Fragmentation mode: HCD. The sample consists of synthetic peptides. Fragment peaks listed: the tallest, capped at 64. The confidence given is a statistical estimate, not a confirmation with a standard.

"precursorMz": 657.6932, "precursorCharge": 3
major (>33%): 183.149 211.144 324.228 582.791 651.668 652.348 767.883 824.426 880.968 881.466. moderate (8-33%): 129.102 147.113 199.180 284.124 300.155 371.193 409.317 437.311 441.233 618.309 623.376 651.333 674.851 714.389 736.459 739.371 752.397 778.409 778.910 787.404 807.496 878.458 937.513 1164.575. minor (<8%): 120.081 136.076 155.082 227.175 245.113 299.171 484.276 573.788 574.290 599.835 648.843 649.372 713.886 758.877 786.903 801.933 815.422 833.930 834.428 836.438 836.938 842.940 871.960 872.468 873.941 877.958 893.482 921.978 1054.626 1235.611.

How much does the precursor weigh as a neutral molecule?
Mass (neutral) 1970.058 Da, computed as (m/z − 1.00728) × 3.

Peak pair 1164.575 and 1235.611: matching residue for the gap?
The residue matching the gap of 71.036 is alanine (A), residue mass 71.037.

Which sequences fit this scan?
PLLIGELAPGEPSQERHK
Confidence: confident, 99%
Also possible: none close

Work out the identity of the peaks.
129.102 y1-H2O, 147.113 y1, 155.082 internal-PG, 183.149 a2, 199.180 internal-LL-CO, 211.144 b2, 227.175 internal-LL, 284.124 internal-PGE, 300.155 internal-IGE, 324.228 b3, 371.193 internal-GELA, 409.317 a4, 437.311 b4, 441.233 y7^2, 573.788 y10-H2O^2, 574.290 y10-H2O^2 M+1, 582.791 y10^2, 618.309 y11^2, 623.376 b6, 674.851 y12^2, 736.459 b7, 739.371 y13^2, 758.877 y14-H2O^2, 767.883 y14^2, 807.496 b8, 815.422 y15-H2O^2, 824.426 y15^2, 871.960 y16-H2O^2, 872.468 y16-H2O^2 M+1, 880.968 y16^2, 881.466 y7, 937.513 y17^2, 1164.575 y10, 1235.611 y11